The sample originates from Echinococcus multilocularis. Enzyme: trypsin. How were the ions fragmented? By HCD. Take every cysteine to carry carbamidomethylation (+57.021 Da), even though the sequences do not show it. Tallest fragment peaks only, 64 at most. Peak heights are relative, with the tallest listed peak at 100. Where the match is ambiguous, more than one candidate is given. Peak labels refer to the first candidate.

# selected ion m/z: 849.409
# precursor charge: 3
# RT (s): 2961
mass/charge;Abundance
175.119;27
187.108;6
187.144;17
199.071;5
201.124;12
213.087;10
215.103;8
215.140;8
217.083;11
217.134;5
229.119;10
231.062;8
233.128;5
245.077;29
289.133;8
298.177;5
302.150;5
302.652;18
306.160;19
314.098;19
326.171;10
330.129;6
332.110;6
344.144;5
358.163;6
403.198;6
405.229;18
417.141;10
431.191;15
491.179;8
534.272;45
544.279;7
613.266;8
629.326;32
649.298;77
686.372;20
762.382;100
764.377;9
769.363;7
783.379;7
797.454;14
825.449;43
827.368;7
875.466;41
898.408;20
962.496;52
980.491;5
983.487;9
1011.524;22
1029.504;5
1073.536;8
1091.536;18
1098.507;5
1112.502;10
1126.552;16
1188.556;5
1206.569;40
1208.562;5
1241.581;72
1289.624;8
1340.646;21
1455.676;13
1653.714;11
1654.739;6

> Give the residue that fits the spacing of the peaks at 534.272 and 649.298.
A difference of 115.026 is observed; it matches aspartate (D), residue mass 115.027.

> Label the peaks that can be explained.
mz,ion
175.119,y(1) +R
306.160,y(2) +M
405.229,y(3) +V
534.272,y(4) +E
649.298,y(5) +D
762.382,y(6) +I
875.466,y(7) +L
962.496,y(8) +S
1091.536,y(9) +E
1206.569,y(10) +D
629.326,b(5)
825.449,b(7) +PV
1011.524,b(8) +W
1126.552,b(9) +D
1241.581,b(10) +D
1340.646,b(11) +V
1455.676,b(12) +D
289.133,y(2)-NH3
1073.536,y(9)-H2O
1188.556,y(10)-H2O
213.087,b(2)-H2O
326.171,b(3)-H2O
827.368,b(14)-H2O++
797.454,a(7)
187.108,DV-CO internal
199.071,ES-H2O internal
201.124,SI internal
215.103,DV internal
217.083,ES internal
229.119,ID internal
231.062,DD internal
245.077,DE internal
314.098,DES-H2O internal
330.129,DDV internal
332.110,DES internal
344.144,VDE internal
358.163,IDE internal
417.141,WDD internal
613.266,PVWDD internal

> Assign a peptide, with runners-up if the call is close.
[+42.0106]-TSIERPVWDDVDESLIDEVMR
Assignment confidence: 99%

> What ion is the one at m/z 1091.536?
The peak at m/z 1091.536 is assigned to y(9), which represents the last 9 residues (ESLIDEVMR), charge 1+.

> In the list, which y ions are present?
y1, y2, y3, y4, y5, y6, y7, y8, y9 and y10.

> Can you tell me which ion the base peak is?
The peak at m/z 762.382 belongs to y(6), i.e. the last 6 residues (IDEVMR), charge 1+.